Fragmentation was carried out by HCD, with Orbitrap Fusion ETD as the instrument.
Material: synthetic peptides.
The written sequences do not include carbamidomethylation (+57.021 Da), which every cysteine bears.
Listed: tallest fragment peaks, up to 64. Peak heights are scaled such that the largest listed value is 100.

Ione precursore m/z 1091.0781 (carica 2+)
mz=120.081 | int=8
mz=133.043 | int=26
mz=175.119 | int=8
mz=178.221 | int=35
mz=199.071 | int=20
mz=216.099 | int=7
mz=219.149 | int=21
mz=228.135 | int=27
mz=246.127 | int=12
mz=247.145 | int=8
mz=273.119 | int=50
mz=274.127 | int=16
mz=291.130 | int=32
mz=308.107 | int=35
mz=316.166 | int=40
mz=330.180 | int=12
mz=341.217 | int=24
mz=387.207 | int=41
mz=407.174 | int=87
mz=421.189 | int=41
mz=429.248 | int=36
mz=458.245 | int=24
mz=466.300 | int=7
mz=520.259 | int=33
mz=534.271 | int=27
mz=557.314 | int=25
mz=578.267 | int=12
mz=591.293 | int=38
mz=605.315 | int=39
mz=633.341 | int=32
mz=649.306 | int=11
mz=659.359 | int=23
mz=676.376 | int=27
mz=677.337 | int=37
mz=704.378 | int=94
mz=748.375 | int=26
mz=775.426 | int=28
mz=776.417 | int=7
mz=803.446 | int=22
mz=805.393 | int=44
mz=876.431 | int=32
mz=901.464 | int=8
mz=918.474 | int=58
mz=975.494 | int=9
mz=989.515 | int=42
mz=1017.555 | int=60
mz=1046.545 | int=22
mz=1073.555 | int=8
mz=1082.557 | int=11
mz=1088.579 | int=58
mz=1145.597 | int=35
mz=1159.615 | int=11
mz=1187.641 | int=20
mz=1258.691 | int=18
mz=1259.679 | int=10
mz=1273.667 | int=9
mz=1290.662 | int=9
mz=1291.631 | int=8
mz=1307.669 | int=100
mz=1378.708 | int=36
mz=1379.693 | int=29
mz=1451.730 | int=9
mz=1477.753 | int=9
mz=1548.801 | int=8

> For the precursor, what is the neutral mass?
Taking the proton mass 1.00728 off the m/z and then multiplying by 2 gives 2180.142 Da.

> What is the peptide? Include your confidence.
#1 VFCLLAVAPGAHSQVQLVQSG: 99%

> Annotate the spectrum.
120.081,imm(F)
133.043,imm(C(cam))
219.149,a2
247.145,b2
273.119,y3-H2O
274.127,y3-H2O isotope
291.130,y3
341.217,int. VQL
387.207,int. CLL
407.174,b3
421.189,int. FCL
458.245,int. CLLA
520.259,b4
534.271,int. FCLL
578.267,int. PGAHSQ
633.341,b5
676.376,a6
704.378,b6
803.446,b7
1082.557,y10
1307.669,y13
1378.708,y14
1379.693,y14 isotope
1451.730,b14
1548.801,y16

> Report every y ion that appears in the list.
y3, y10, y13, y14 and y16.

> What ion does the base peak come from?
mz=1307.669; ion=y13; description=the last 13 residues (PGAHSQVQLVQSG), charge 1+

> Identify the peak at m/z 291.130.
That peak, m/z 291.130, is y3: the last 3 residues (QSG), charge 1+.

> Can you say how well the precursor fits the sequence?
From the calculated m/z, 1091.0779, an error of +0.2 ppm follows.